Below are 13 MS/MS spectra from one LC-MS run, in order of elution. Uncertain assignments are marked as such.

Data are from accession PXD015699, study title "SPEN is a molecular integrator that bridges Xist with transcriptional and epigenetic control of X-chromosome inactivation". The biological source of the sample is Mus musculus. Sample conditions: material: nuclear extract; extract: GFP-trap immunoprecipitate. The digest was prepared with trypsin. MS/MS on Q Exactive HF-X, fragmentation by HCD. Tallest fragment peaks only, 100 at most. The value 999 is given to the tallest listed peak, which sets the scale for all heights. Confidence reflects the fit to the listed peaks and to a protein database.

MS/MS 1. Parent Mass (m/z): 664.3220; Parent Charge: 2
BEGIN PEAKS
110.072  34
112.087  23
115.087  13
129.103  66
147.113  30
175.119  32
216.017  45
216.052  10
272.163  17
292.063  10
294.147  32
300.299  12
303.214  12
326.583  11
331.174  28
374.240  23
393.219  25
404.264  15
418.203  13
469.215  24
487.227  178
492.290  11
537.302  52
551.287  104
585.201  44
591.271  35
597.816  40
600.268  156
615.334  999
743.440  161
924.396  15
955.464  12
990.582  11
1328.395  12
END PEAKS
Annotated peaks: y(1) +K = 147.11, y(2) +R = 303.21, y(3) +T = 404.26, y(6) +PEL = 743.44, b(3) +SSR = 331.17, b(4) +S = 418.20, b(5) +S(+79.97) = 585.20, b(8) +PEL = 924.40, b(10)^2+ +TR = 591.27, y(1)-H2O = 129.10, b(5)-H3PO4 = 487.23, precursor-H3PO4^2+ = 615.33, imm(R-NH3) = 112.09
Top candidate: SSRSS(+79.97)PELTRK, secure, 98%
Share of listed intensity explained: 70% | Organism: Mus musculus

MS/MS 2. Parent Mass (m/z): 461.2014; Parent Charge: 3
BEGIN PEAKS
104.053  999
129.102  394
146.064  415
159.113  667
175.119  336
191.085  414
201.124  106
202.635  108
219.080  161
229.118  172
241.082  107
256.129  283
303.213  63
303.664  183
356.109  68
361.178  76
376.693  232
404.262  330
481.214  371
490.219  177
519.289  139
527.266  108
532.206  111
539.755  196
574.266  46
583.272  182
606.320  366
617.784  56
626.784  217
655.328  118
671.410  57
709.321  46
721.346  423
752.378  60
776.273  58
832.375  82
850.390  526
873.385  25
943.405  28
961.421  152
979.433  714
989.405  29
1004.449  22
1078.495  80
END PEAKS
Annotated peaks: y(1) +R = 175.12, y(2) +K = 303.21, y(3) +T = 404.26, y(3)^2+ = 202.64, y(4) +D = 519.29, y(5) +S = 606.32, y(5)^2+ = 303.66, y(6) +D = 721.35, y(6)^2+ = 361.18, y(7) +E = 850.39, y(8) +E = 979.43, y(8)^2+ = 490.22, y(9) +V = 1078.50, y(9)^2+ = 539.76, y(10)^2+ +S = 583.27, y(11)^2+ +S(-18.01) = 617.78, b(5) = 532.21, b(7) +ED = 776.27, y(7)-H2O = 832.38, y(8)-H2O = 961.42, y(8)-H2O^2+ = 481.21, y(10)-H2O^2+ = 574.27, int. VE-CO = 201.12, int. VE = 229.12, int. S(-18.01)SV = 256.13, imm(M) = 104.05
Top candidate: M(+15.99)S(-18.01)SVEEDSDTKR, favoured, 65%; alternatively M(+15.99)SS(-18.01)VEEDSDTKR, outside chance, 25%
Too few site-determining ions to place the modification firmly.
Organism: Mus musculus

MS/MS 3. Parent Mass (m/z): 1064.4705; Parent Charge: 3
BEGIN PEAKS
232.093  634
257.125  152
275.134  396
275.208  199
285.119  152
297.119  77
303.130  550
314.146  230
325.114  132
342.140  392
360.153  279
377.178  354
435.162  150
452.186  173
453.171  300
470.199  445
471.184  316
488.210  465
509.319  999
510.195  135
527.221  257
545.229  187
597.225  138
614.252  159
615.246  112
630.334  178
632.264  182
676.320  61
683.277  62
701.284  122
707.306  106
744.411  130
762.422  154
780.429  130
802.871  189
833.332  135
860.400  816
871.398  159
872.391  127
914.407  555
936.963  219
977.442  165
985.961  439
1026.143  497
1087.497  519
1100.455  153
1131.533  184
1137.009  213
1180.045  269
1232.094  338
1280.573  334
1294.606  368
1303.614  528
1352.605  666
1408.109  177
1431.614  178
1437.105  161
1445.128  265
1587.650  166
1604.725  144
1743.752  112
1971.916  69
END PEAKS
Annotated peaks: y(2) +KK = 275.21, y(4) +PH = 509.32, y(5) +S(+79.97) = 676.32, y(7) +PS = 860.40, y(16) = 1604.73, y(16)^2+ = 802.87, y(17)^2+ +H = 871.40, y(20)^2+ +TGA = 985.96, y(24)^2+ = 1180.05, y(26)^2+ +SN = 1280.57, y(28)^2+ +GS = 1352.61, y(30)^2+ +GQ = 1445.13, b(3) +SSG = 232.09, b(4) +A = 303.13, b(5) +G = 360.15, b(6) +Q = 488.21, b(7) +G = 545.23, b(8) +S = 632.26, b(10) +SN = 833.33, b(18) = 1587.65, b(20) +GV = 1743.75, b(20)^2+ = 872.39, y(7)-H3PO4 = 762.42, y(14)-NH3 = 1431.61, y(20)-H3PO4^2+ = 936.96, y(20)-NH3^2+ = 977.44, y(28)-H3PO4^2+ = 1303.61, y(29)-NH3^2+ = 1408.11, b(4)-H2O = 285.12, b(5)-H2O = 342.14, b(6)-H2O = 470.20, b(6)-NH3 = 471.18, b(7)-H2O = 527.22, b(8)-H2O = 614.25, b(8)-NH3 = 615.25, b(9)-H2O = 701.28, a(4) = 275.13, int. AGQ = 257.13, int. GAGQ = 314.15
Top candidate: SSGAGQGSSNSVSDTGAHGVQGSSAGTPSS(+79.97)PHKK, probable, 85%
Share of listed intensity explained: 69% | Organism: Mus musculus

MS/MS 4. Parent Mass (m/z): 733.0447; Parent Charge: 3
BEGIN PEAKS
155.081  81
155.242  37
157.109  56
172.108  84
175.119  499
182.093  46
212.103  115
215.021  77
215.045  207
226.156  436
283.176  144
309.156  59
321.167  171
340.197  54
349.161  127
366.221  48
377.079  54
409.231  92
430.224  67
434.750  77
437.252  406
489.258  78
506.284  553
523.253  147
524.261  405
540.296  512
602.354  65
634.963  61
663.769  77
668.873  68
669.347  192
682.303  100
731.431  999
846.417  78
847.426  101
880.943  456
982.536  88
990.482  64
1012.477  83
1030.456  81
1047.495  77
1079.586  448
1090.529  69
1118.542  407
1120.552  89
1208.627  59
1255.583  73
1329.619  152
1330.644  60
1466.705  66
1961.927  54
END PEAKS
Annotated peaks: y(1) +R = 175.12, y(3) +PH = 409.23, y(4) +P = 506.28, y(6) +PK = 731.43, y(6)^2+ = 366.22, y(7)^2+ +H = 434.75, y(9) +GG = 982.54, y(10) +P = 1079.59, y(10)^2+ = 540.30, y(19)^2+ = 880.94, b(2) +PG = 155.08, b(3) +G = 212.10, b(4) +P = 309.16, b(5) +K = 437.25, b(11)^2+ = 430.22, b(12) +M = 990.48, b(13) +G = 1047.50, b(13)^2+ = 524.26, b(14) +A = 1118.54, b(18) = 1466.71, y(1)-H2O = 157.11, y(4)-NH3 = 489.26, b(16)-NH3 = 1255.58, int. PK = 226.16, int. GPK = 283.18, int. GGPK = 340.20, int. PGGH = 349.16
Top candidate: PGGPKPGGGPGMGAPGGHPKPPHR, secure, 99%
Share of listed intensity explained: 75% | Organism: Mus musculus

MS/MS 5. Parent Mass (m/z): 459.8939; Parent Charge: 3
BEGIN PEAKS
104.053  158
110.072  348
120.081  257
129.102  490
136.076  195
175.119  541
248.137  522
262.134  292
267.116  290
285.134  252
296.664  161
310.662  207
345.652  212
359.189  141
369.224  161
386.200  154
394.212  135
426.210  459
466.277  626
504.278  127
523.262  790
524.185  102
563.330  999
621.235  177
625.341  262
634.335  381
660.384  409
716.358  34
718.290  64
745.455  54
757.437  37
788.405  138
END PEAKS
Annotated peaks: y(1) +R = 175.12, y(3) +PP = 369.22, y(4) +P = 466.28, y(5) +P = 563.33, y(6) +P = 660.38, y(7) +P = 757.44, b(4) = 524.19, b(5) +P = 621.24, b(6) +P = 718.29, b(4)-H3PO4 = 426.21, b(5)-H3PO4 = 523.26, b(5)-H3PO4^2+ = 262.13, b(6)-H3PO4^2+ = 310.66, b(7)-H3PO4^2+ = 359.19
Top candidate: REGT(+79.97)PPPPPPPR, probable, 90%
Share of listed intensity explained: 55% | Organism: Mus musculus

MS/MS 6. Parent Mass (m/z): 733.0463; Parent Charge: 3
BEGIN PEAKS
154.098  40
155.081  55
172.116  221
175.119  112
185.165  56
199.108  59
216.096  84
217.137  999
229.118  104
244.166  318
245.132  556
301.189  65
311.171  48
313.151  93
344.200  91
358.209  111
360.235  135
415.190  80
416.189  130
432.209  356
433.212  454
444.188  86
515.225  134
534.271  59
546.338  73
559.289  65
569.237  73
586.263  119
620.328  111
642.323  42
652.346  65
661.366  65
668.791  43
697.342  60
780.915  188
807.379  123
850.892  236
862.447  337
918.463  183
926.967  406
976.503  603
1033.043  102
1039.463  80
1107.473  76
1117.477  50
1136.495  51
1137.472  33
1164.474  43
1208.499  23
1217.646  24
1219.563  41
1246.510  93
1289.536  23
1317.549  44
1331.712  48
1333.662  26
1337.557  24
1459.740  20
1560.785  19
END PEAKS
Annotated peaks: y(5) = 620.33, y(11) = 1331.71, y(13)^2+ +TQ = 780.92, y(14)^2+ +Y = 862.45, y(15)^2+ +E = 926.97, y(16)^2+ +V = 976.50, y(17)^2+ +L = 1033.04, b(2) +ML = 245.13, b(3) +V = 344.20, y(15)-NH3^2+ = 918.46, a(2) = 217.14, int. VE = 229.12
Top candidate: MLVEYTQNQKEVLSEKEK at M+1, probable, 90%
Share of listed intensity explained: 46% | Organism: Mus musculus

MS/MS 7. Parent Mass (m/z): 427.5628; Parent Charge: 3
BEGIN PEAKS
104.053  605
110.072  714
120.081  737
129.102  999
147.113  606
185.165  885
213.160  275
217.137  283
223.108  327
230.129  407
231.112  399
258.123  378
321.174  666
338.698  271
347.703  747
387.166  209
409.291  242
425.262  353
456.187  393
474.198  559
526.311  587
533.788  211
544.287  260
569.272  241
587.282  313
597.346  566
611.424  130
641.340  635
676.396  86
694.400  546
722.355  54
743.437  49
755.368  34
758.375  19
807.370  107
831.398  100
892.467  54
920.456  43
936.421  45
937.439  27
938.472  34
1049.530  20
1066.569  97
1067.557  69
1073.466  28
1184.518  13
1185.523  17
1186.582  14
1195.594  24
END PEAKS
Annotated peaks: y(3) +HIR = 425.26, y(4) +T = 526.31, y(5) +A = 597.35, y(6) +P = 694.40, y(6)^2+ = 347.70, b(3) +QFE(-18.01) = 387.17, b(4) +S = 474.20, b(5) +L = 587.28, b(7) +PA = 755.37, y(6)-H2O^2+ = 338.70, b(2)-H2O = 258.12, b(4)-H2O = 456.19, b(5)-H2O = 569.27, imm(H) = 110.07, imm(F) = 120.08
Top candidate: QFE(-18.01)SLPATHIR, uncertain, 50%; alternatively QFES(-18.01)LPATHIR, outside chance, 35%
Too few site-determining ions to place the modification firmly.
Organism: Mus musculus

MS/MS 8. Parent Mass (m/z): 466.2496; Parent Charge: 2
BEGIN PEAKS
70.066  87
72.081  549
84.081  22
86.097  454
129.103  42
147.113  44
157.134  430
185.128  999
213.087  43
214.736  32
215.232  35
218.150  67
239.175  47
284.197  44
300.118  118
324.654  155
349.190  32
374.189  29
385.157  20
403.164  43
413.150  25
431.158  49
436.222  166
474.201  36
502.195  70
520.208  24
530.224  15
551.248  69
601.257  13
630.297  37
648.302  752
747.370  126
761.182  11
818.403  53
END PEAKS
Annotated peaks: y(1) +K = 147.11, y(2) +A = 218.15, y(3) +M = 349.19, y(4) +S = 436.22, y(5) +D = 551.25, y(6) +P = 648.30, y(6)^2+ = 324.65, y(7) +V = 747.37, y(7)^2+ = 374.19, y(8) +A = 818.40, b(2) +LA = 185.13, b(3) +V = 284.20, y(1)-H2O = 129.10, y(6)-H2O = 630.30, a(2) = 157.13, int. PD = 213.09, int. PDS = 300.12, int. PDSM = 431.16, int. PDSMA = 502.20, imm(P) = 70.07, imm(V) = 72.08, imm(K-NH3) = 84.08, imm(L/I) = 86.10
Top candidate: LAVPDSMAK, favoured, 75%

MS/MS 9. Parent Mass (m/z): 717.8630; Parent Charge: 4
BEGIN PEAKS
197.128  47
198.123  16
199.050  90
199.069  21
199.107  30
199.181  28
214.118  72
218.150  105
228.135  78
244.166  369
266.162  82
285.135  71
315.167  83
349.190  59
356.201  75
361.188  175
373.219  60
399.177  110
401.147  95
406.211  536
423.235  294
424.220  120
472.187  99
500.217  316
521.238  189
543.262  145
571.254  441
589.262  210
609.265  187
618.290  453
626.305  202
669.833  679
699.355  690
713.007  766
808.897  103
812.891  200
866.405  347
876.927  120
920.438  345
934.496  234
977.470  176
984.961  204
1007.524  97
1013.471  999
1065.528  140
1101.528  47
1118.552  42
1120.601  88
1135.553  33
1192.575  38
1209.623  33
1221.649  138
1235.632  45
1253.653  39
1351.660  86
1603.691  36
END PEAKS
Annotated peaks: y(2) +PK = 244.17, y(5) +PTS(+79.97) = 609.27, y(12) = 1351.66, y(19)^2+ = 1065.53, y(22)^2+ +NLL = 1235.63, b(3) +FNH = 399.18, b(5) +NL = 626.31, b(10)-H2O = 1135.55
Top candidate: FNHNLLPSETVHKPELSSKTPTS(+79.97)PK, uncertain, 45%

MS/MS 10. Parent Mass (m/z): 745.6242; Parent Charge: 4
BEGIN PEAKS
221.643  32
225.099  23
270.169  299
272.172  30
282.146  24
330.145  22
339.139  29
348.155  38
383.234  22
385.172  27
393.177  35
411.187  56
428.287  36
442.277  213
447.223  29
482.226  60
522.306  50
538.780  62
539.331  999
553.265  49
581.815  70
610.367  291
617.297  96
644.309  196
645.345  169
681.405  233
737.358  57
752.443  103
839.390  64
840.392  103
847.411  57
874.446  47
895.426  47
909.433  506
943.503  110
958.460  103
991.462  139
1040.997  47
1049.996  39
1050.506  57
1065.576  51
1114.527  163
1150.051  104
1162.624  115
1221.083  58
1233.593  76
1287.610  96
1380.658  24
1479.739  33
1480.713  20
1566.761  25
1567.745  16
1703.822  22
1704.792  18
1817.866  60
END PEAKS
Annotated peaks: y(4) = 442.28, y(4)^2+ = 221.64, y(5) +P = 539.33, y(5)^2+ = 270.17, y(6) +A = 610.37, y(7) +A = 681.41, y(8) +A = 752.44, y(11) +PSE = 1065.58, y(12) +P = 1162.62, y(12)^2+ = 581.82, b(9) = 847.41, b(11) +SG = 991.46, b(13) +LE = 1233.59, b(13)^2+ = 617.30, b(14) +F = 1380.66, b(15) +V = 1479.74, b(16) +S = 1566.76, b(17) +H = 1703.82, b(18) +N = 1817.87, b(18)^2+ = 909.43, b(21)^2+ +PPS = 1050.00, b(22)^2+ +E = 1114.53, b(23)^2+ +A = 1150.05, b(25)^2+ +AA = 1221.08, y(5)-NH3 = 522.31, b(21)-H2O^2+ = 1041.00, int. SH = 225.10, int. PPS = 282.15, int. SHN = 339.14, int. PSEA = 385.17, int. PPSE = 411.19, int. GLEF = 447.22, int. PPSEA = 482.23, int. PPSEAA = 553.27, b(21)^2+ 13C = 1050.51
Top candidate: VSAGR(+14.02)GSMSSGLEFVSHNPPSEAAAPPVAR, favoured, 75%

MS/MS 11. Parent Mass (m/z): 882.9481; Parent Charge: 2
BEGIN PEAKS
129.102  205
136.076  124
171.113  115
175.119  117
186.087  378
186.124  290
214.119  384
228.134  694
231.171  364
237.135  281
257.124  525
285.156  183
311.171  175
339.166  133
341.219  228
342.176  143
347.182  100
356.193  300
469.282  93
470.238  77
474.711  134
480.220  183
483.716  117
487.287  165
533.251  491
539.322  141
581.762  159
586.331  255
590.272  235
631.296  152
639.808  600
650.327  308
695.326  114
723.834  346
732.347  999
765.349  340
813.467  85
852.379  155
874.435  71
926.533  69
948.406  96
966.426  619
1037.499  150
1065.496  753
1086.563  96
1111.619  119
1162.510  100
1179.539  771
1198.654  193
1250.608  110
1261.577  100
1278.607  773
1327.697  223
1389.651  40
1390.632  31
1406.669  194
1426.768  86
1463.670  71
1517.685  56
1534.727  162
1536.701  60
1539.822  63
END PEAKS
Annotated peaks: y(2) +VL = 231.17, y(5) +QGA = 487.29, b(2) +HV = 237.14, b(4) +QN(+0.98) = 480.22, b(6) +GL = 650.33, b(7) +D = 765.35, b(8) +S = 852.38, b(9) +N = 966.43, b(9)^2+ = 483.72, b(10) +V = 1065.50, b(10)^2+ = 533.25, b(11) +N = 1179.54, b(11)^2+ = 590.27, b(12) +V = 1278.61, b(12)^2+ = 639.81, b(13) +Q = 1406.67, b(14)^2+ +G = 732.35, b(15) +A = 1534.73, y(4)-H2O = 341.22, b(3)-H2O = 347.18, b(9)-H2O^2+ = 474.71, b(11)-NH3 = 1162.51, b(11)-NH3^2+ = 581.76, b(12)-NH3 = 1261.58, b(12)-NH3^2+ = 631.30, b(13)-NH3 = 1389.65, b(13)-NH3^2+ = 695.33, b(14)-NH3^2+ = 723.83, b(15)-NH3 = 1517.69, a(10) = 1037.50, a(12) = 1250.61, precursor-NH3^2+ = 874.44, int. GL = 171.11, int. QG = 186.09, int. NV-CO = 186.12, int. NV = 214.12, int. VQ = 228.13, int. QGA = 257.12, int. VQG = 285.16, int. NVQ = 342.18, int. VQGA = 356.19
Top candidate: HVQN(+0.98)GLDSNVNVQGAVL, secure, 98%
Share of listed intensity explained: 83% | Organism: Mus musculus

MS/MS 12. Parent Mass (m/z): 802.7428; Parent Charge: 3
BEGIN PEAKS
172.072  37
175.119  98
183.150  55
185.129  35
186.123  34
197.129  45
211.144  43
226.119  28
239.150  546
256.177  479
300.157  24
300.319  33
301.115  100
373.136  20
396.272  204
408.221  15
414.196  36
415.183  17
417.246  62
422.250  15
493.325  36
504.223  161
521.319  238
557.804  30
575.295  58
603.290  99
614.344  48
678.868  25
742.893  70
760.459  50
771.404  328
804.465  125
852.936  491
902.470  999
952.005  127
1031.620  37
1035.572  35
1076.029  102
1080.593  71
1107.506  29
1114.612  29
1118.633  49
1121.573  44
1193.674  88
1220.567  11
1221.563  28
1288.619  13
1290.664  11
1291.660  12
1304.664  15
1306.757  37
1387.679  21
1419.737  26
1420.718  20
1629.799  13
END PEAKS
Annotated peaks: y(1) +R = 175.12, y(3) +LE = 417.25, y(9)^2+ = 557.80, y(10)^2+ +I = 614.34, y(11)^2+ +E = 678.87, y(13)^2+ +GA = 742.89, y(14)^2+ +G = 771.40, y(15)^2+ +Y = 852.94, y(16)^2+ +V = 902.47, y(17)^2+ +V = 952.01, y(19)^2+ +PC(+47.98) = 1076.03, b(2) +VR = 256.18, b(4) +PC(+47.98) = 504.22, b(5) +V = 603.29, b(2)-NH3 = 239.15, a(5) = 575.30, int. EIG = 300.16
Top candidate: VRPC(+47.98)VVYGGAEIGQQIRDLER, probable, 90%
Share of listed intensity explained: 68% | Organism: Mus musculus

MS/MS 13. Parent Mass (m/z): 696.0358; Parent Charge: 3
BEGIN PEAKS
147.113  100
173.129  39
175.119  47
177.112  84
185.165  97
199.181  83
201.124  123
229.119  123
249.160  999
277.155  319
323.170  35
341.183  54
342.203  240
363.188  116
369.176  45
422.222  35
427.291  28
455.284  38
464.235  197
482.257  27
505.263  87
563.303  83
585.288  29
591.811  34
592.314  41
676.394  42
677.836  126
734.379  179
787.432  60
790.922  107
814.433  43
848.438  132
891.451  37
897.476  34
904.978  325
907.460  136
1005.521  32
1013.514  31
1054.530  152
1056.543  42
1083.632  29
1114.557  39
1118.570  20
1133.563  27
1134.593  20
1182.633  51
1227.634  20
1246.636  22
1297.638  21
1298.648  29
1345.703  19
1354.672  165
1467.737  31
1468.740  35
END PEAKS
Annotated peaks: y(1) +K = 147.11, y(3) +SE = 363.19, y(4) +T = 464.24, y(5) +V = 563.30, y(6) +L = 676.39, y(8) +CQ = 907.46, y(9) +F = 1054.53, y(10) +K = 1182.63, y(10)^2+ = 591.81, y(11) +D = 1297.64, y(12) +G = 1354.67, y(12)^2+ = 677.84, y(13) +I = 1467.74, y(13)^2+ = 734.38, y(14)^2+ +I = 790.92, y(15)^2+ +D = 848.44, y(16)^2+ +L = 904.98, b(2) +YI = 277.16, b(4) +LD = 505.26, y(7)-NH3 = 787.43, a(2) = 249.16, int. VT-CO = 173.13, int. VT = 201.12, int. LD = 229.12, int. ILD = 342.20, int. ILDI = 455.28, y(10)^2+ 13C = 592.31, y(11) 13C = 1298.65, y(13) 13C = 1468.74
Top candidate: YILDIIGDKFCQLVTSEK at M+1, secure, 99%
Share of listed intensity explained: 81% | Organism: Mus musculus